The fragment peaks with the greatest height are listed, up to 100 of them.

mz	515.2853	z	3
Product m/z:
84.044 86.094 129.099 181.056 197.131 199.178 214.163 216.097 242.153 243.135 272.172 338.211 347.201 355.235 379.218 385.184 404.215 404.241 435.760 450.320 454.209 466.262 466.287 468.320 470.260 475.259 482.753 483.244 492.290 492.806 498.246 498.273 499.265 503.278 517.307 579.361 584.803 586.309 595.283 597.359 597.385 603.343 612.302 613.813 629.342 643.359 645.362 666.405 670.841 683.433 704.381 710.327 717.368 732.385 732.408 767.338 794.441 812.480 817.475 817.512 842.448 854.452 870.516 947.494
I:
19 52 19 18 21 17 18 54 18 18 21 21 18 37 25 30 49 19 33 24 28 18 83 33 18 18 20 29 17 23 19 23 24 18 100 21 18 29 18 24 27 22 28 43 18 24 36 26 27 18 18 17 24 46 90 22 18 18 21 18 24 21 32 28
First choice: QLLLESQSQLDAAK [secure]
Modifications: none | Elemental formula: C66H114N18O24 | Calculated monoisotopic mass: 1542.8253 Da | Error: +5.6 ppm | Intensity explained: 31% | Bond coverage: 8 of 13 | Source protein: Ribosome-binding protein 1 (RRBP1, Q9P2E9) | Position in protein: 1228-1241 | Taxon: Homo sapiens | Order not fixed by the main ion series: Q1-L2, S6-Q7, D11-K14
Interpreted peaks: immonium E-H2O at 84.04, immonium L/I at 86.09, b2 at 242.15, b3-NH3 at 338.21, b3 at 355.24, y4 at 404.22, b4 at 468.32, y5 at 517.31, b5-H2O at 579.36, y11-H2O(2+) at 586.31, b5 at 597.36, y6 at 645.36, y7 at 732.39, b7-H2O at 794.44, y8-H2O at 842.45, y9 at 947.49

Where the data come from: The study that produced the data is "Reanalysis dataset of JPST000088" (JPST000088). The sample was obtained from Homo sapiens. The enzyme used for digestion was trypsin. Note that the instrument was TripleTOF 5600.